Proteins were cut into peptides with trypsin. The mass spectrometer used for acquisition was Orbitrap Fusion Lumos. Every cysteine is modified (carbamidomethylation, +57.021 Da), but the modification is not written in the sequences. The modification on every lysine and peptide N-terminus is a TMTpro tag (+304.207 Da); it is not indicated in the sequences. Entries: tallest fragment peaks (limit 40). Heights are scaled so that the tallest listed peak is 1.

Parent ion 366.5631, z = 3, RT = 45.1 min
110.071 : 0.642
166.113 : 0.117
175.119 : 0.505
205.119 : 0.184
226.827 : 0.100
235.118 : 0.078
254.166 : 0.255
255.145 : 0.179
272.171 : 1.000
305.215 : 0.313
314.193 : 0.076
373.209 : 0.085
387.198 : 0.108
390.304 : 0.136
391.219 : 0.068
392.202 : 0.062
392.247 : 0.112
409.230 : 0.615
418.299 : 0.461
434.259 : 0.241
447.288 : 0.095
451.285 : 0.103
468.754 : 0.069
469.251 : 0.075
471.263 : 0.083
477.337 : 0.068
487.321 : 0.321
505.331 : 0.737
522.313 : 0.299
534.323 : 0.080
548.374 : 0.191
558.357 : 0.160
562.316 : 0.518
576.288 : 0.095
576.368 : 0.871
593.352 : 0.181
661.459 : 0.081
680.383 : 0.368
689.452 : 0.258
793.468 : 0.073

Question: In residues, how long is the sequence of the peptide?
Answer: Residue count: 7.

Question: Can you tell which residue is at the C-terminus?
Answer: R, that is, arginine.

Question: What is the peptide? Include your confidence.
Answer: LSALHPR
Confidence in the match: very high

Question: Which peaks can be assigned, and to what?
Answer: 175.119 [y1], 272.171 [y2], 409.230 [y3], 205.119 [y3^2], 522.313 [y4], 593.352 [y5], 680.383 [y6], 418.299 [b1], 505.331 [b2], 576.368 [b3], 689.452 [b4], 255.145 [y2-17], 391.219 [y3-18], 392.202 [y3-17], 487.321 [b2-18], 558.357 [b3-18], 390.304 [a1], 477.337 [a2], 548.374 [a3], 661.459 [a4], 235.118 [int(HP)], 110.071 [Imm-H], 305.215 [whole tag]

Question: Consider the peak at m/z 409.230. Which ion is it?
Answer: The annotation at m/z 409.230 is y3, which stands for the last 3 residues (HPR), charge 1+.

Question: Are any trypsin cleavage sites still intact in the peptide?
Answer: No.

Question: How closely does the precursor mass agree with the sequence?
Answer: Against the calculated m/z of 366.5632, the error is -0.3 ppm.